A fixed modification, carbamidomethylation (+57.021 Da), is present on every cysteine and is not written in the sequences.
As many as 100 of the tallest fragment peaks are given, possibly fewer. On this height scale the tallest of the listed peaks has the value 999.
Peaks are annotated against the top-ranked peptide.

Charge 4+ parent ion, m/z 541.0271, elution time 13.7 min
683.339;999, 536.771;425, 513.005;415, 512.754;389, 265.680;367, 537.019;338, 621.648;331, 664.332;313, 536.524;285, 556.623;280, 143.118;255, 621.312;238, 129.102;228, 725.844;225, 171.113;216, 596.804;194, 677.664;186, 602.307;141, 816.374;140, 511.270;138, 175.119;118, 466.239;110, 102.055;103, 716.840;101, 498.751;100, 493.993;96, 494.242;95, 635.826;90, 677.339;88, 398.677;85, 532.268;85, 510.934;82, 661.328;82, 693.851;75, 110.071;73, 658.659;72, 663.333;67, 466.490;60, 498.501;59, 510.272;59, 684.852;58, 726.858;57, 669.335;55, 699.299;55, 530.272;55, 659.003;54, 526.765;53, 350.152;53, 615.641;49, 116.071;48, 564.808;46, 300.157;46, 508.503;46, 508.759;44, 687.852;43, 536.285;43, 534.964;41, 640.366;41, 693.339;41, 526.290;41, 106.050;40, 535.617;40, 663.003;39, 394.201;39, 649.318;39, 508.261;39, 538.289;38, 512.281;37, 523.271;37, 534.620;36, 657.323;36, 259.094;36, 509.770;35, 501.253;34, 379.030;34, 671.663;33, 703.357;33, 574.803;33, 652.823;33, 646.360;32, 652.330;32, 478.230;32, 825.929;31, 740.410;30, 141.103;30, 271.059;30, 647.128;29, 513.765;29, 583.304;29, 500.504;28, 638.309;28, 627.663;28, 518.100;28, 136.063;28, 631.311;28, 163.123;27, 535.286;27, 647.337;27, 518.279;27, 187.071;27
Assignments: 175.119 is y1 +R, 265.680 is y4++ +KAR, 509.770 is y8++, 638.309 is y10++ +QE, 687.852 is y11++ +V, 510.934 is y12+++ +R, 556.623 is y13+++ +H, 602.307 is y14+++ +H, 621.312 is y15+++ +G, 664.332 is y16+++ +E, 498.501 is y16++++, 683.339 is y17+++ +G, 512.754 is y17++++, 171.113 is b2 +LG, 300.157 is b3 +E, 494.242 is b5 +GH, 394.201 is b7++ +HR, 693.339 is b12++, 816.374 is b14++ +MD, 663.003 is b17+++ +KAR, 501.253 is y8-NH3++, 825.929 is y13-NH3++, 143.118 is a2, 466.239 is a5, 536.524 is p-H2O++++, 536.771 is p-NH3++++, 187.071 is internal GE, 102.055 is Imm-E, 110.071 is Imm-H, 498.751 is y16++++ M+1, 511.270 is y12+++ M+1, 513.005 is y17++++ M+1, 537.019 is p-NH3++++ M+1, 621.648 is y15+++ M+1, 663.333 is b17+++ M+1
Proposed sequence: LGEGHHRVQENQMDKARR, 0.99
Calculated monoisotopic mass: 2160.0719 Da | Error: +3.4 ppm | Bonds covered: 12 of 17 | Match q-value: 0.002 | Protein match: Secretogranin-1 (CHGB, P05060) | Location: 441-458 | Organism: Homo sapiens | Order not fixed by the main ion series: Q9-E10, N11-Q12, M13-D14, K15-R17

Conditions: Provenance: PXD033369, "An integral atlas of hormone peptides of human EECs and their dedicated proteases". The sample was sourced from Homo sapiens. The sample: genotype: CPE knockout. The analysis was done without digesting the sample with a protease. Acquisition was done on Orbitrap Exploris 480.